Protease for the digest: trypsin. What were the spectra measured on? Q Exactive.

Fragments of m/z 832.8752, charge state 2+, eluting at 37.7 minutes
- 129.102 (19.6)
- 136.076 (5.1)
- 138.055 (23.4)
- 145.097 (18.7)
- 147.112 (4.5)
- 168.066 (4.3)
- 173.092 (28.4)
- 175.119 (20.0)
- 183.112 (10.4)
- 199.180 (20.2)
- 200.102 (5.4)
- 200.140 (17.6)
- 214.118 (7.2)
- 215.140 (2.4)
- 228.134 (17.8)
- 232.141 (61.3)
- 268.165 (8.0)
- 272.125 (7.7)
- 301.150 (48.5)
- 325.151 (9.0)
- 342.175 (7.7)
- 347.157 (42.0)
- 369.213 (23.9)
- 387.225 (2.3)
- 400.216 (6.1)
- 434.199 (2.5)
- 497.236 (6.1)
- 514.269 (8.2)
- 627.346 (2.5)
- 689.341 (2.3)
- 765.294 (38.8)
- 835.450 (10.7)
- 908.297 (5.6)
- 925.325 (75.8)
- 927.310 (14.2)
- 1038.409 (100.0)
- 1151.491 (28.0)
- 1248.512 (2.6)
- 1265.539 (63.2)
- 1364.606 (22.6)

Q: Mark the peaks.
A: [(175.119, "y1+"), (232.141, "y2+"), (434.199, "y4+"), (765.294, "y7+"), (925.325, "y8+"), (1038.409, "y9+"), (1151.491, "y10+"), (1265.539, "y11+"), (1364.606, "y12+"), (173.092, "b2+"), (301.150, "b3+"), (400.216, "b4+"), (627.346, "b6+"), (908.297, "y8-NH3+"), (1248.512, "y11-NH3+"), (497.236, "b5-NH3+"), (145.097, "a2+"), (200.102, "internal AQ"), (200.140, "internal QV-CO"), (214.118, "internal VN"), (228.134, "internal QV"), (342.175, "internal QVN")]

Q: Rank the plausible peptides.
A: TAQVNIIC(cam)GNC(cam)SDGR (99%)

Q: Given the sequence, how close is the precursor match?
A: The calculated m/z equals 832.8776; accordingly, the error equals -2.9 ppm.